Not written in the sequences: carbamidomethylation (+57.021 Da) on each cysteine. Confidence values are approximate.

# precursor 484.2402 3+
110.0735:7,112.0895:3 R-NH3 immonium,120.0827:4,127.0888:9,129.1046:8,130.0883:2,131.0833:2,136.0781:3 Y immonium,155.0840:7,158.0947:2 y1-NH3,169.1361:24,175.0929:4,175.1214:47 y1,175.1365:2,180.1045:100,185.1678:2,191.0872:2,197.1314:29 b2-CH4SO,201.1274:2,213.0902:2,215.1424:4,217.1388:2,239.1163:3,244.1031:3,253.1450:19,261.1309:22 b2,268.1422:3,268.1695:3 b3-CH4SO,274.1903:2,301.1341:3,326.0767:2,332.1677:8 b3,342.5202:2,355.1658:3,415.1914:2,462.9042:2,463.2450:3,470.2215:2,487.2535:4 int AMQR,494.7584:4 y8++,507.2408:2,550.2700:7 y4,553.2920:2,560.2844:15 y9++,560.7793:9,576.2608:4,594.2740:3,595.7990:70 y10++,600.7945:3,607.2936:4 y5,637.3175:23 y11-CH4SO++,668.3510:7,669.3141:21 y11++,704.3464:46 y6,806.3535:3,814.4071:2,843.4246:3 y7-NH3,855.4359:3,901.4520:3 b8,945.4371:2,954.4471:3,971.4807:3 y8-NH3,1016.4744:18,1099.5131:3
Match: LM[Oxidation]AMQRPGPYDR
Estimated confidence: near certain, 99%
Mods: oxidation on M2 | Theoretical neutral mass: 1449.6857 Da | Error: +9.0 ppm | Backbone bonds with an ion: 8 of 11 | Order not shown by the fragments: Q5-R6, P9-D11

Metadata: Sample source (organism): Homo sapiens. Proteins were subjected to digestion with trypsin. The technique used to fragment the peptides was HCD.